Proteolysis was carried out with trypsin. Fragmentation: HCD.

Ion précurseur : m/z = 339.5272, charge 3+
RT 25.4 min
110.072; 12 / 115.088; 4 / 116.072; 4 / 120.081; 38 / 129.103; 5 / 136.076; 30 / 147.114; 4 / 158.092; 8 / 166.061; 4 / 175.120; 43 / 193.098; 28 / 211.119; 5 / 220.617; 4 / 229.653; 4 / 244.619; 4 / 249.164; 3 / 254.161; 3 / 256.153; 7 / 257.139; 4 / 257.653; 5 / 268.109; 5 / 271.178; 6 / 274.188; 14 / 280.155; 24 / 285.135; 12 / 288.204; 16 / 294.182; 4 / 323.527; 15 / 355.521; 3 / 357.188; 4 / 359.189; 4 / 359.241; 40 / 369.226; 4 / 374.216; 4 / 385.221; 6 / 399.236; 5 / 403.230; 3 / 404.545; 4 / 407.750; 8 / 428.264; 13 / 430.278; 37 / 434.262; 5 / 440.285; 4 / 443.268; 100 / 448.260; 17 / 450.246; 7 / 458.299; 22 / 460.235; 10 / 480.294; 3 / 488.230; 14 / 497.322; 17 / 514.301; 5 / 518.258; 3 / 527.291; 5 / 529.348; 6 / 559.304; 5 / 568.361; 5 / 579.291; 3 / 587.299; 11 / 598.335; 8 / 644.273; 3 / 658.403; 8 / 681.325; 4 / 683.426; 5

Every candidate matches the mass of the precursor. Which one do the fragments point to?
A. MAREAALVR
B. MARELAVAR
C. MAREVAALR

C, namely MAREVAALR.

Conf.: confident, 99%
Assignments: 158.092 (y1-NH3); 175.120 (y1); 244.619 (b4²⁺); 271.178 (y2-NH3); 288.204 (y2); 357.188 (int(ARE)); 359.189 (b3); 359.241 (y3); 385.221 (int(REV)); 399.236 (y7-NH3²⁺); 407.750 (y7²⁺); 430.278 (y4); 434.262 (y8-H2O²⁺); 443.268 (y8²⁺); 460.235 (a4); 488.230 (b4); 529.348 (y5); 559.304 (a5); 587.299 (b5)